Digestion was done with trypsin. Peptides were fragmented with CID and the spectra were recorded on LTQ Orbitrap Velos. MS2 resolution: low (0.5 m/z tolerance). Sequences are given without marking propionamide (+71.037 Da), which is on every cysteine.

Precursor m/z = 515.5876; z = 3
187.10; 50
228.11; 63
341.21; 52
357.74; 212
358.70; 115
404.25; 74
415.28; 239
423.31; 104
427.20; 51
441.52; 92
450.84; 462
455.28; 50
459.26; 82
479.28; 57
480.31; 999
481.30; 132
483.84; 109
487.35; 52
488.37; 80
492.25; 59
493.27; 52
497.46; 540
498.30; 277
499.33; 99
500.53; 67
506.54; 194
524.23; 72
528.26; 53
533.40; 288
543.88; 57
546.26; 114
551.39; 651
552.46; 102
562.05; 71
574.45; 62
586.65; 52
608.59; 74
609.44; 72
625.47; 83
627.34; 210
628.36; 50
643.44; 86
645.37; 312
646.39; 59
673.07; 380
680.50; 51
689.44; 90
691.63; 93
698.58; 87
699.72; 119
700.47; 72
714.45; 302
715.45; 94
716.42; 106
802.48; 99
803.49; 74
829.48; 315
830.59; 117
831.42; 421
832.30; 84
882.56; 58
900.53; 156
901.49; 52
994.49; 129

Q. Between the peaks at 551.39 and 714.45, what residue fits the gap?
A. The gap amounts to 163.06; the matching residue is tyrosine (Y) at residue mass 163.06.

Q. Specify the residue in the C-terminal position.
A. Lysine (K)

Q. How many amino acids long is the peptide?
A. 14 residues.

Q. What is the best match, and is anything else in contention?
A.
  SLEESVADYAGYLK - 99%

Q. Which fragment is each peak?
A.
| m/z | ion |
|---|---|
| 357.74 | y6++ |
| 415.28 | y7++ |
| 423.31 | y3 |
| 450.84 | y8++ |
| 459.26 | b4 |
| 480.31 | y4 |
| 481.30 | y4 isotope |
| 528.26 | b5-H2O |
| 533.40 | b10++ or y5-H2O |
| 543.88 | y10++ |
| 546.26 | b5 |
| 551.39 | y5 |
| 552.46 | y5 isotope |
| 562.05 | b11++ |
| 608.59 | y11++ |
| 627.34 | b6-H2O |
| 628.36 | b6-H2O isotope |
| 643.44 | b12++ |
| 645.37 | b6 |
| 646.39 | b6 isotope |
| 673.07 | y12++ |
| 714.45 | y6 |
| 715.45 | y6 isotope |
| 716.42 | b7 |
| 829.48 | y7 |
| 830.59 | y7 isotope |
| 831.42 | b8 |
| 832.30 | b8 isotope |
| 900.53 | y8 |
| 901.49 | y8 isotope |
| 994.49 | b9 |

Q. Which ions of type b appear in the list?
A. b4, b5, b6, b7, b8, b9, b11 and b12.